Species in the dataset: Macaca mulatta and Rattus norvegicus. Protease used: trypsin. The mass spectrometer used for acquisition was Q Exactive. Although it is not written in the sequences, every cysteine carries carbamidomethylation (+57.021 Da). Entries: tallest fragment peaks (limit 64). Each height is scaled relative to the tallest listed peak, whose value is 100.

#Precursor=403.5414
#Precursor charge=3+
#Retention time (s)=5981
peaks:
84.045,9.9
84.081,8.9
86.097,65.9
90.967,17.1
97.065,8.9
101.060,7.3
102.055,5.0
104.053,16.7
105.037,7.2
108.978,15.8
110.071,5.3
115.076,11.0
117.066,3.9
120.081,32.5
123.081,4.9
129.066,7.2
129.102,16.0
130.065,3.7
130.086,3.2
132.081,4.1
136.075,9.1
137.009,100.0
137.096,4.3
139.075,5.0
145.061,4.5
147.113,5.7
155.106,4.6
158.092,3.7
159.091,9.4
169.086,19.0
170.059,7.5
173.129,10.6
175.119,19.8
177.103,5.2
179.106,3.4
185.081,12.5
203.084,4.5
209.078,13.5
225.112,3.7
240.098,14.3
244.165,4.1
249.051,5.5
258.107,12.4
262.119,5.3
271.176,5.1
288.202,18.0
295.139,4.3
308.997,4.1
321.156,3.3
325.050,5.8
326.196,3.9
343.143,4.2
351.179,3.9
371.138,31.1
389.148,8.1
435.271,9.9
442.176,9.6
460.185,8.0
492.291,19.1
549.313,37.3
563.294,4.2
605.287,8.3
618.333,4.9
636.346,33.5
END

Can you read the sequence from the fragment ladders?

Neutral mass 1207.602 Da (precursor m/z 403.5414, 3+).

y series, read from the C-terminus, beginning at water plus a proton (19.018):
y1 175.119: +156.101 = R
y2 288.202: +113.083 = L/I
y3 435.271: +147.069 = F
y4 492.291: +57.020 = G
y5 549.313: +57.022 = G
y6 636.346: +87.033 = S
From the last y ion to the whole peptide (MH+): 572.26 = a gap, left open

From the N-terminus, the b series, with one proton (1.007) as its origin:
b2 258.107: +257.100 = tentatively A + W, or C(+57.02) + P, or E + Q, order unknown
b3 389.148: +131.041 = M
b4 460.185: +71.037 = A

Across the two ladders, b 460.185 to the complement of y 636.346: 113.09 = L/I

Together the steps give [gap 257.100]MALSGGFLR, with each open stretch written as its mass. Leu and Ile weigh the same, so both are written L.

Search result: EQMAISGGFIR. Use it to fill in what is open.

257.100: EQ, 257.101 by calculation
Total: 1207.602 Da calculated, 1207.602 Da from the precursor.

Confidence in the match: 99%
Assignments: 175.119 [y1], 288.202 [y2], 435.271 [y3], 492.291 [y4], 549.313 [y5], 636.346 [y6], 258.107 [b2], 389.148 [b3], 460.185 [b4], 158.092 [y1-NH3], 271.176 [y2-NH3], 618.333 [y6-H2O], 240.098 [b2-H2O], 371.138 [b3-H2O], 442.176 [b4-H2O], 102.055 [a1], 117.066 [int(SG-CO)], 145.061 [int(SG)], 203.084 [int(MA)], 262.119 [int(GGF)], 84.045 [immonium E-H2O], 86.097 [immonium L/I], 104.053 [immonium M], 120.081 [immonium F]